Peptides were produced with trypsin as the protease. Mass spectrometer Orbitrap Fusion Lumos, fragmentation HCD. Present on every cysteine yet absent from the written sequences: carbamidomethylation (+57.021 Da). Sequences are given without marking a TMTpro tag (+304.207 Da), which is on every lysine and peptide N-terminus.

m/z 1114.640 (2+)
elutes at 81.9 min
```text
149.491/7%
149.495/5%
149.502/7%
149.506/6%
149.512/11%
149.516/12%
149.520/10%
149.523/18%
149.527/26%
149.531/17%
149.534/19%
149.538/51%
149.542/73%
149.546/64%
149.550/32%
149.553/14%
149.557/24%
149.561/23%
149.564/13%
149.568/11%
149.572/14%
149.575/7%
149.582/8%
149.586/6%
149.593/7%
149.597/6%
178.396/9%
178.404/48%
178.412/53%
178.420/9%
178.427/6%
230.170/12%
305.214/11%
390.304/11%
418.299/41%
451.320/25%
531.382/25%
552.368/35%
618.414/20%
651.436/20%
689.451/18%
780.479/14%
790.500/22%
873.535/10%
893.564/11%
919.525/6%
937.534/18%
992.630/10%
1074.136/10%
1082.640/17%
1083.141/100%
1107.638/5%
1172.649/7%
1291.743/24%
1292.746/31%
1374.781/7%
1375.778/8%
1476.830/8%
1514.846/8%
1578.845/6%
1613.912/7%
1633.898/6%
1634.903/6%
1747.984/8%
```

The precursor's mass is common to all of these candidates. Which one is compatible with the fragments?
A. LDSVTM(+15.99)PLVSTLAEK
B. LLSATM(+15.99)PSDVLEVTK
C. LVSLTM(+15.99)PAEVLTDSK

B, that is, LLSATM(+15.99)PSDVLEVTK.

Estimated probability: 99%
Peaks accounted for:
| m/z | ion |
|---|---|
| 451.320 | y1 |
| 552.368 | y2 |
| 651.436 | y3 |
| 780.479 | y4 |
| 893.564 | y5 |
| 992.630 | y6 |
| 1291.743 | y9 |
| 418.299 | b1 |
| 531.382 | b2 |
| 618.414 | b3 |
| 689.451 | b4 |
| 790.500 | b5 |
| 937.534 | b6 |
| 1374.781 | y10-64 |
| 1633.898 | y13-64 |
| 873.535 | b6-64 |
| 919.525 | b6-18 |
| 1172.649 | b9-64 |
| 390.304 | a1 |
| 1082.640 | precursor-64^2 |
| 305.214 | cleaved tag |
| 1292.746 | y9 M+1 |
| 1375.778 | y10-64 M+1 |
| 1634.903 | y13-64 M+1 |